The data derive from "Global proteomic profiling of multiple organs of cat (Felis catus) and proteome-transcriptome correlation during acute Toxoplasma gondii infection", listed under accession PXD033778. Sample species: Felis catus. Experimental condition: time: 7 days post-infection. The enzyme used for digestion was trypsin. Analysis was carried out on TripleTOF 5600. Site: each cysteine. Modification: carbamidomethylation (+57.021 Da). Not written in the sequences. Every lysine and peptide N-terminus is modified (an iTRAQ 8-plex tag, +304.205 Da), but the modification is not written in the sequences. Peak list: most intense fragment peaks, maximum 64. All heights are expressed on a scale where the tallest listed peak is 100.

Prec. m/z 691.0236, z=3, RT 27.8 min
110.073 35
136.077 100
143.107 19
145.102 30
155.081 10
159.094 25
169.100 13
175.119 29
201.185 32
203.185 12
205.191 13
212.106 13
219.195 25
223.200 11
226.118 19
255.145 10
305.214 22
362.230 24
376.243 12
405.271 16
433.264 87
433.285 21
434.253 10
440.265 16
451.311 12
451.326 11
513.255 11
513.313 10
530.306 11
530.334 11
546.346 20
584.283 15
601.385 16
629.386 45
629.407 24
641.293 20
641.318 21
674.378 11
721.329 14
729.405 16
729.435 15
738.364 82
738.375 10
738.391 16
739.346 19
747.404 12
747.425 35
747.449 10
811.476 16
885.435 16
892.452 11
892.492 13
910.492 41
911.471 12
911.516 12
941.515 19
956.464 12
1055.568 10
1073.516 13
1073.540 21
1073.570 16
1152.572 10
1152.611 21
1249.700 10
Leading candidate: QLGGSYYIFPGASHNR (confidence 99%)
Modified residues: only the fixed ones
Chemical formula: C87[13C]7H139N26[15N]O26
Error: -4.8 ppm
Matched intensity: 47%
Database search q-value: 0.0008
Source protein: Deoxynucleoside triphosphate triphosphohydrolase SAMHD1 (SAMHD1, A0ABI8AJ15)
Location: 149-164
Organism: Felis catus
Observed mass: 2070.049 Da
Peaks accounted for: 175.12 y(1); 513.26 y(4); 584.28 y(5); 641.32 y(6); 738.36 y(7); 885.44 y(8); 433.26 b(1); 546.35 b(2); 747.43 b(5); 910.49 b(6); 1073.57 b(7); 721.33 y(7)-NH3; 729.41 b(5)-H2O; 892.49 b(6)-H2O; 405.27 a(1); 155.08 internal PG; 226.12 internal PGA; 110.07 immonium H; 136.08 immonium Y; 305.21 whole tag